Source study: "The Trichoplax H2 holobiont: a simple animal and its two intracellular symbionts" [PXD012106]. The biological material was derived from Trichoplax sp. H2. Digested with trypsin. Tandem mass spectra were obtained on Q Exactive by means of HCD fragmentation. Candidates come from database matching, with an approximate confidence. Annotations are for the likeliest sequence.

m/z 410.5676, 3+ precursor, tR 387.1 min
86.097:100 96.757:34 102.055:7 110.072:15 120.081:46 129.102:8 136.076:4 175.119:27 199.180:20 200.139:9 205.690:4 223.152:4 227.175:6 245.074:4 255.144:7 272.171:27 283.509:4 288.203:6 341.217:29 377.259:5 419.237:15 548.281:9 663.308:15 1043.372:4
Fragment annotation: 175.119: y1, 272.171: y2, 419.237: y3, 548.281: y4, 663.308: y5, 227.175: b2, 341.217: b3, 255.144: y2-NH3, 199.180: a2, 245.074: internal-DE, 86.097: imm. L/I, 102.055: imm. E, 120.081: imm. F
Matches:
#1 LINLLDEFPR (99%)
Chemical formula: C57H92N14O16; Calculated monoisotopic mass: 1228.6816 Da; Error: -0.5 ppm; Intensity explained: 76%; Observed mass: 1228.681 Da; Order not fixed by the main ion series: none